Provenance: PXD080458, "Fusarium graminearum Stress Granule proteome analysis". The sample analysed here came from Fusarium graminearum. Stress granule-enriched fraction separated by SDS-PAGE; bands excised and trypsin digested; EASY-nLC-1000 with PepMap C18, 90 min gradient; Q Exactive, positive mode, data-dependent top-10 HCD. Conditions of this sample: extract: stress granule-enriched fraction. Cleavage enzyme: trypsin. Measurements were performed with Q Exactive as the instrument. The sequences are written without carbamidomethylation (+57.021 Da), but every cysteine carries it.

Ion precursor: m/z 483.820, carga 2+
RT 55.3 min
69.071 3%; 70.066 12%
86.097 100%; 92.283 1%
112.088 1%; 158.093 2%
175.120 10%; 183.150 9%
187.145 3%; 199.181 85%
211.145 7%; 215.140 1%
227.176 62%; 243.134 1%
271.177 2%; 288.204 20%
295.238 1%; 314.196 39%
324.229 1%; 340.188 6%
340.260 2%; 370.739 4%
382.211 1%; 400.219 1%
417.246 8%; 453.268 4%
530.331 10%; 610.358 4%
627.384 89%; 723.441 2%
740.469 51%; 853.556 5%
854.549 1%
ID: IILPIELR
Match confidence: confident, 99%
Modified residues: none; Elemental formula: C46H83N11O11; Theoretical neutral mass: 965.6274 Da; Cleavages seen: 7 of 7; Protein: Fungal N-terminal domain-containing protein (FUG_LOCUS323901, A0A4U9EF04); Protein positions: 254-261; Species: Gibberella zeae; Residues the ladder does not order: none
Assignments:
69.071 3% = n/a; 70.066 12% = immonium P
86.097 100% = immonium L/I; 92.283 1% = n/a
112.088 1% = immonium R-NH3; 158.093 2% = y1-NH3
175.120 10% = y1; 183.150 9% = LP-CO internal
187.145 3% = n/a; 199.181 85% = a2
211.145 7% = LP internal; 215.140 1% = IE-CO internal
227.176 62% = b2; 243.134 1% = IE internal
271.177 2% = y2-NH3; 288.204 20% = y2
295.238 1% = n/a; 314.196 39% = y5^2+
324.229 1% = ILP internal; 340.188 6% = PIE internal
340.260 2% = b3; 370.739 4% = y6^2+
382.211 1% = n/a; 400.219 1% = y3-NH3
417.246 8% = y3; 453.268 4% = n/a
530.331 10% = y4; 610.358 4% = y5-NH3
627.384 89% = y5; 723.441 2% = y6-NH3
740.469 51% = y6; 853.556 5% = y7
854.549 1% = n/a